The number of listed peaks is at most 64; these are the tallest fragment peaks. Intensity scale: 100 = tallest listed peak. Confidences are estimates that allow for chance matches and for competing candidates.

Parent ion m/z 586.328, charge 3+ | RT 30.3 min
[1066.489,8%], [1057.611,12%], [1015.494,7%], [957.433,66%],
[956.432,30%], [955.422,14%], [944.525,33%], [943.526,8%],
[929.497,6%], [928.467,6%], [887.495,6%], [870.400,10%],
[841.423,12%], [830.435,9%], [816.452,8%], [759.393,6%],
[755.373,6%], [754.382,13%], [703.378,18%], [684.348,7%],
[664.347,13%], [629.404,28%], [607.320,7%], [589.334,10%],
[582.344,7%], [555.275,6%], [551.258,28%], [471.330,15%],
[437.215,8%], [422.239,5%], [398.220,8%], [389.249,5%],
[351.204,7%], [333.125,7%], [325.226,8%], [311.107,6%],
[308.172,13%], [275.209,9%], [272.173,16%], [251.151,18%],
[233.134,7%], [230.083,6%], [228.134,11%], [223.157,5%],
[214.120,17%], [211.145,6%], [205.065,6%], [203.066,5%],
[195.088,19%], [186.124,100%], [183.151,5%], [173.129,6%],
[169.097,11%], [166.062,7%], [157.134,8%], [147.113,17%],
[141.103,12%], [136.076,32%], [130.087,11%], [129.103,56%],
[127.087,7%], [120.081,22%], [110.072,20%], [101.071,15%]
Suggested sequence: LHFLASSGDSISAPVKK
How sure: 0.99
Mods: none
Molecular formula: C79H129N21O24
Calculated mass: 1755.9519 Da
Explained intensity: 26%
Bond coverage: 9 of 16
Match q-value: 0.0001
Species: Saccharomyces cerevisiae
Neutral mass: 1755.962 Da
Residues the ladder does not order: L1-H2, L4-A5, S6-D9, S12-A13, P14-V15
Fragment annotation: 147.113 = y1; 275.209 = y2; 471.330 = y4; 629.404 = y6; 251.151 = b2; 398.220 = b3; 582.344 = b5; 928.467 = b9; 1015.494 = b10; 129.103 = y1-H2O; 130.087 = y1-NH3; 223.157 = a2; 325.226 = int PVK; 110.072 = H immonium; 120.081 = F immonium

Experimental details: The sample was obtained from Saccharomyces cerevisiae. Digestion protease: trypsin. The fragmentation method was HCD.